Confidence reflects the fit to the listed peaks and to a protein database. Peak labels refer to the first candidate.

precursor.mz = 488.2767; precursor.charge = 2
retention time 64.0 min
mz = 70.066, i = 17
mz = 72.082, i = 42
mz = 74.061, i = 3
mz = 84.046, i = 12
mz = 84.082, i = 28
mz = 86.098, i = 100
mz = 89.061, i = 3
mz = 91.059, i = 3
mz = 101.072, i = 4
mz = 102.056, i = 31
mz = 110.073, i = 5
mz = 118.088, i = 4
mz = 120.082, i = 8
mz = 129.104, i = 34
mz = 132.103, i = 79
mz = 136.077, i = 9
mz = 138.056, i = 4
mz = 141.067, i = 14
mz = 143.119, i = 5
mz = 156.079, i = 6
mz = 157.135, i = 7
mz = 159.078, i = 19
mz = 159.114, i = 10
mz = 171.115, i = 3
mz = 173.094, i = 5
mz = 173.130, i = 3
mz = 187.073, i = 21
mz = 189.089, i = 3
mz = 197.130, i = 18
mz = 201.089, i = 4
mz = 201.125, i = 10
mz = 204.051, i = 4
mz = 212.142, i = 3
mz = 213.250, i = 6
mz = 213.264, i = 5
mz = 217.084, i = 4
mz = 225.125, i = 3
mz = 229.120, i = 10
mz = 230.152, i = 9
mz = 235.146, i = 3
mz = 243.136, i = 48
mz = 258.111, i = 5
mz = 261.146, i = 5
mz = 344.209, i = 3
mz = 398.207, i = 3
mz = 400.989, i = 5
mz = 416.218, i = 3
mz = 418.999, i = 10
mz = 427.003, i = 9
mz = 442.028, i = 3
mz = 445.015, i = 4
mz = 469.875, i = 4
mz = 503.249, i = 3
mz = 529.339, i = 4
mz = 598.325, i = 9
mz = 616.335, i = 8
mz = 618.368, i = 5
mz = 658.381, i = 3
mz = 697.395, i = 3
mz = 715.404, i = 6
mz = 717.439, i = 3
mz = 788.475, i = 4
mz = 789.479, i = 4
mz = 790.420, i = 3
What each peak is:
  72.082 imm. V
  74.061 imm. T
  84.046 imm. E-H2O
  84.082 imm. K-NH3
  86.098 imm. L/I
  102.056 imm. E
  132.103 y1
  159.078 a2
  173.130 internal-SI-CO
  187.073 b2
  201.125 internal-SI
  212.142 internal-TK-H2O
  229.120 internal-VE
  230.152 internal-TK
  243.136 y2-H2O
  261.146 y2
  398.207 b4-H2O
  416.218 b4
  503.249 b5
  598.325 b6-H2O
  616.335 b6
  697.395 b7-H2O
  715.404 b7
  789.479 y7
Sequences that fit:
  GETKSIVEL, probability 99%
Mods: none; Chemical formula: C42H74N10O16; Theoretical neutral mass: 974.5284 Da; Error: +10.7 ppm; Matched intensity: 64%; Precursor neutral mass: 974.539 Da; Stretches of unproven order: G1-E2, T3-K4

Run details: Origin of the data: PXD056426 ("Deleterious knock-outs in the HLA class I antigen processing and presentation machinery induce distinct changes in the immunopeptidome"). The sample was obtained from Homo sapiens. Sample details: strain: HAP1; material: cultured cells; extract: HLA class I immunopeptides (W6/32 immunoprecipitation). No digest: the peptides were measured without adding a protease. Tandem mass spectra were obtained on Q Exactive HF by means of HCD fragmentation.